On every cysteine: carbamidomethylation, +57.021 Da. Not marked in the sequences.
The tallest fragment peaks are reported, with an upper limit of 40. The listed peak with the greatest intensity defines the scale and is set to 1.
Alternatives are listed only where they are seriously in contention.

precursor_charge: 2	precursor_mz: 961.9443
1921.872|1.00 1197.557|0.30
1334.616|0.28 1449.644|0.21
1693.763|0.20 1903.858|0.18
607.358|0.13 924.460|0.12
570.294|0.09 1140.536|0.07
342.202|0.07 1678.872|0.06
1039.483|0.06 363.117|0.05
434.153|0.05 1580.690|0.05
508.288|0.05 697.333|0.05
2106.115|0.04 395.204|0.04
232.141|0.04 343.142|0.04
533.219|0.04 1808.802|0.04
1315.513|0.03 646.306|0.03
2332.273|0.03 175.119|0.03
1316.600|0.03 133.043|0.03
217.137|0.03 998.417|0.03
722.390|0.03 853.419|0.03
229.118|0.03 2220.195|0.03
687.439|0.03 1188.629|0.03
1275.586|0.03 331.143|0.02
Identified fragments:
mz,ion
175.119,y1
229.118,b2
232.141,y2
342.202,b3
395.204,y3
508.288,y4
607.358,y5
722.390,y6
853.419,y7
924.460,y8
998.417,b9
1039.483,y9
1140.536,y10
1197.557,y11
1316.600,y12-H2O
1334.616,y12
1449.644,y13
1580.690,y14
1693.763,y15
1808.802,y16
1921.872,p
Candidate: LDLMDHGTDAMDVLYGR at M+1 [90%]
PTMs: none
Molecular formula: C81H128N22O28S2
Share of listed intensity explained: 76%
Observed mass: 1921.874 Da (M+1 peak)
Stretches of unproven order: none

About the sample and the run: Organism of origin: Nematostella vectensis. Proteins were subjected to digestion with trypsin. Instrument used: Q Exactive. The software merged each recognised isotope cluster into one peak at charge 1.